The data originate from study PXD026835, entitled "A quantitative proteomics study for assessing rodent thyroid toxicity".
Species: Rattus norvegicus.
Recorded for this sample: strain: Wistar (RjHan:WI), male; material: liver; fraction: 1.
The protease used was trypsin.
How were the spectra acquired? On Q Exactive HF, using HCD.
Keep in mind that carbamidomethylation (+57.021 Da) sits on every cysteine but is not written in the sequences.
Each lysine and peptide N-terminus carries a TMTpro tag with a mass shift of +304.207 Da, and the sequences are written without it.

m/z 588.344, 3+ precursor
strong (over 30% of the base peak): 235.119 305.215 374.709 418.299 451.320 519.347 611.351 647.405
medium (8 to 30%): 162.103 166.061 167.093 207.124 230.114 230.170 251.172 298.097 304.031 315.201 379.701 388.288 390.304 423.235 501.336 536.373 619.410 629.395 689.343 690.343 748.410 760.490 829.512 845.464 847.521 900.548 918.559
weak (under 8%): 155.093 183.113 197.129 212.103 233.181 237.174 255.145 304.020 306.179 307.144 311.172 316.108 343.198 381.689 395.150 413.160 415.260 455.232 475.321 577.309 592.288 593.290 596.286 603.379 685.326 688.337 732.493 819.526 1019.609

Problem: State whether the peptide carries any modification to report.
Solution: No.

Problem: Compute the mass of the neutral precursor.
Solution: (m/z − 1.00728) × 3 = 1762.010 Da.

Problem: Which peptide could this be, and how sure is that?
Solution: ITQLSAPHCK (prob. 99%)

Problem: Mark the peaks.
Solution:
207.12: internal PH-CO
212.10: internal TQ-H2O
230.11: internal TQ
235.12: internal PH
298.10: internal HC
305.22: whole tag
306.18: y2++
343.20: internal TQL
374.71: y3++
390.30: a1
395.15: internal PHC
418.30: b1
423.24: y4++
451.32: y1
501.34: b2-H2O
519.35: b2
611.35: y2
619.41: a3
629.40: b3-H2O
647.41: b3
732.49: a4
748.41: y3
760.49: b4
819.53: a5
829.51: b5-H2O
845.46: y4
847.52: b5
900.55: b6-H2O
918.56: b6